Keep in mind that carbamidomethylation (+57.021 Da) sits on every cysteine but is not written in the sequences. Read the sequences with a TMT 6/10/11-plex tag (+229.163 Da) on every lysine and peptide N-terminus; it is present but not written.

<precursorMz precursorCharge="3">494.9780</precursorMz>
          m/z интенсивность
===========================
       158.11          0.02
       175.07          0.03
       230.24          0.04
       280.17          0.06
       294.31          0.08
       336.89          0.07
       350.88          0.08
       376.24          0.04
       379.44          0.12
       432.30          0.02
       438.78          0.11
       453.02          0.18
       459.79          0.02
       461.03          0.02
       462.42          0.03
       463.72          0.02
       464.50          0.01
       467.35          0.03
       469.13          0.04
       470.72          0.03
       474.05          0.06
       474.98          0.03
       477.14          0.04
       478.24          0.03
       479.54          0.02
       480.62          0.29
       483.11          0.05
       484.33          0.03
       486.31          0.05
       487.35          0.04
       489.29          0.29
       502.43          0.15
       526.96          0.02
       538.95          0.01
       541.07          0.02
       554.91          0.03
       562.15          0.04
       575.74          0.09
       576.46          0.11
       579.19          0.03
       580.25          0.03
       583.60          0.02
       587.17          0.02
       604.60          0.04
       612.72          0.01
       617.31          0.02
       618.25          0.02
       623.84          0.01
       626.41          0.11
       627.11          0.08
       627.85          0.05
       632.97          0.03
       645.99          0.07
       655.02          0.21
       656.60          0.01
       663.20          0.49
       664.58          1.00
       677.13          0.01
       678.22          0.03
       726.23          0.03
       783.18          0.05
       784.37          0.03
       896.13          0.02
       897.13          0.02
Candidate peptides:
- KLGFVFTGR (confident)
Molecular formula: C65[13C]8H117N15[15N]2O15 | Monoisotopic mass: 1481.9124 Da | Bonds covered: 8 of 8 | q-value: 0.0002 | From protein: Phospholipid-transporting ATPase IB (Atp8a2, P98200) | Protein positions: 497-505 | Observed mass: 1481.912 Da | Residues whose order the peaks leave open: none
Peak assignments: y1 = 175.07 | b1++ = 294.31 | b2++ = 350.88 | b3++ = 379.44 | b4++ = 453.02 | p-H2O+++ = 489.29 | b5++ = 502.43 | b6++ = 575.74 | y5 = 579.19 | b7++ = 626.41 | b8++ = 655.02

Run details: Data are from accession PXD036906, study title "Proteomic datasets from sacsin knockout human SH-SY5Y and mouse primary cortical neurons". Organism(s): Mus musculus. Enzyme: trypsin. Precursors were fragmented using CID. Expect fragment mass errors of up to 0.5 m/z.